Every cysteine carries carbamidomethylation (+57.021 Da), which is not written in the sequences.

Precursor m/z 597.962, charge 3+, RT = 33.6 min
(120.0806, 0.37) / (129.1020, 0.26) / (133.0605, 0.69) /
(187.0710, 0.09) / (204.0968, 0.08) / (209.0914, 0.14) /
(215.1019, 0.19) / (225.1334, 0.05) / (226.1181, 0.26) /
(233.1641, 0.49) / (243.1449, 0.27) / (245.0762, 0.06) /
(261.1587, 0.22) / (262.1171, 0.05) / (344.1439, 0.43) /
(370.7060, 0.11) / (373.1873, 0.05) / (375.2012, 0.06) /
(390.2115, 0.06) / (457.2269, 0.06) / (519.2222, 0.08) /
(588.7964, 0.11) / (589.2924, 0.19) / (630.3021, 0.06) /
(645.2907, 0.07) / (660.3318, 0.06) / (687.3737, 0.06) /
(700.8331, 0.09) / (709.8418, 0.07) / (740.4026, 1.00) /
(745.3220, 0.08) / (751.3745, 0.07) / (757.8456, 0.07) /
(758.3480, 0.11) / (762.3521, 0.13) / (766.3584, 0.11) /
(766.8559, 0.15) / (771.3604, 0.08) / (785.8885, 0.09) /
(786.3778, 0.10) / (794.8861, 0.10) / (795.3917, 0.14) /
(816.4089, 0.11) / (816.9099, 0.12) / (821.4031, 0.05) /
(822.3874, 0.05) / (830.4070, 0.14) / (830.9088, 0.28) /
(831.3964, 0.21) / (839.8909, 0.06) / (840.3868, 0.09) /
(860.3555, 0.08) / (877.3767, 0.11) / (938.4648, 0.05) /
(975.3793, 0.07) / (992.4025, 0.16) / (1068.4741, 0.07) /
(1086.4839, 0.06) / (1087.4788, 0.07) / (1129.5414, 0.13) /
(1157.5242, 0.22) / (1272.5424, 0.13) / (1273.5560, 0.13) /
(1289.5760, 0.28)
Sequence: LFNKPSIDDSRPMSAN
How sure: 99%
Other candidates: none found
Modified residues: none; Chemical formula: C76H122N22O26S; Taxon: Homo sapiens; Observed mass: 1790.864 Da; Residues the ladder does not order: P5-S6, S10-R11, P12-M13
Peak labels:
y1 +N: 133.0605
y2 +A: 204.0968
y5 +PMS: 519.2222
y7 +SR: 762.3521
y8 +D: 877.3767
y9 +D: 992.4025
y12 +PSI: 1289.5760
y12^2+: 645.2907
y14^2+ +NK: 766.3584
y15^2+ +F: 839.8909
b2 +LF: 261.1587
b3 +N: 375.2012
b6 +KPS: 687.3737
b13^2+: 751.3745
b14^2+ +S: 794.8861
b15^2+ +A: 830.4070
y2-NH3: 187.0710
y7-NH3: 745.3220
y8-NH3: 860.3555
y9-NH3: 975.3793
y10-H2O: 1087.4788
y12-NH3: 1272.5424
y14-NH3^2+: 757.8456
b2-H2O: 243.1449
b14-H2O^2+: 785.8885
b14-NH3^2+: 786.3778
b15-H2O^2+: 821.4031
a2: 233.1641
int. FN: 262.1171
int. IDD: 344.1439
int. FNK: 390.2115
F immonium: 120.0806
y14-NH3^2+ 13C: 758.3480
y14^2+ 13C: 766.8559
b14^2+ 13C: 795.3917
b15^2+ 13C: 830.9088
y15^2+ 13C: 840.3868
y12-NH3 13C: 1273.5560

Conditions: The sample is from Homo sapiens. Fragmentation used: HCD.